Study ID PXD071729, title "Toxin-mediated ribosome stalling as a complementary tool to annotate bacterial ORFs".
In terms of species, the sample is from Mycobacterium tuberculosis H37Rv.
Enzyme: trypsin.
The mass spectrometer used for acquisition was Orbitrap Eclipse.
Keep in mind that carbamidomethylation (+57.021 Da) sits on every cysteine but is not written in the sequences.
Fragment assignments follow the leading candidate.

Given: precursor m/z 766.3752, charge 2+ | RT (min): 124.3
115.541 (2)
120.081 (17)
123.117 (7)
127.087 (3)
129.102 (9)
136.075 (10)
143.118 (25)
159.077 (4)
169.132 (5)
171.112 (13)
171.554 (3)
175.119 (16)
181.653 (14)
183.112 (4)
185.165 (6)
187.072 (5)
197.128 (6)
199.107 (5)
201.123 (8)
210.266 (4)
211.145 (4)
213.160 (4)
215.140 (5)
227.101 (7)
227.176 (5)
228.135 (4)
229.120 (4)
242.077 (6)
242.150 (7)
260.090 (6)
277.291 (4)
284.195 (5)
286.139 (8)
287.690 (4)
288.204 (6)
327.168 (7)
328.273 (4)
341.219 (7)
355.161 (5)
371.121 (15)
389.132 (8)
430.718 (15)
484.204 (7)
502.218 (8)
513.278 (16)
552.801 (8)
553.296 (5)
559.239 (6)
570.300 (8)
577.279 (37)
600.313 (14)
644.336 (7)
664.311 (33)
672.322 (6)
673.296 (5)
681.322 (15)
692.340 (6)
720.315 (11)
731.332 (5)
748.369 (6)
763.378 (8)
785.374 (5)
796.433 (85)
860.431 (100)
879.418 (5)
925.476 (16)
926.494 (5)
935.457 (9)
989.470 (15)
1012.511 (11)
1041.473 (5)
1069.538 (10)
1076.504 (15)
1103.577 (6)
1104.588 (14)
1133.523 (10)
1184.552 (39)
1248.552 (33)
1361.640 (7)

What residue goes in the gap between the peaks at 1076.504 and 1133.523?
The observed gap, 57.019, agrees with the residue mass of glycine (G), 57.021.

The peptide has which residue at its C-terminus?
Residue: arginine (R).

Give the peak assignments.
y1 = 175.119 | y5 = 577.279 | y6 = 664.311 | y7 = 763.378 | y8 = 860.431 | y8^2 = 430.718 | y9 = 989.470 | y10 = 1076.504 | y11 = 1133.523 | y12 = 1248.552 | y13 = 1361.640 | y13^2 = 681.322 | b2 = 171.112 | b3 = 284.195 | b7 = 672.322 | y5-64 = 513.278 | y6-64 = 600.313 | y8-64 = 796.433 | y9-64 = 925.476 | y10-64 = 1012.511 | y12-64 = 1184.552 | a2 = 143.118 | internal N(+0.98)GS-18 = 242.077 | internal N(+0.98)GS = 260.090 | internal LN(+0.98)G = 286.139 | internal N(+0.98)GSE = 389.132

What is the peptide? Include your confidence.
GILN(+0.98)GSEPVSPASM(+15.99)R (0.99)

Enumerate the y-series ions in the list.
y1, y5, y6, y7, y8, y9, y10, y11, y12 and y13.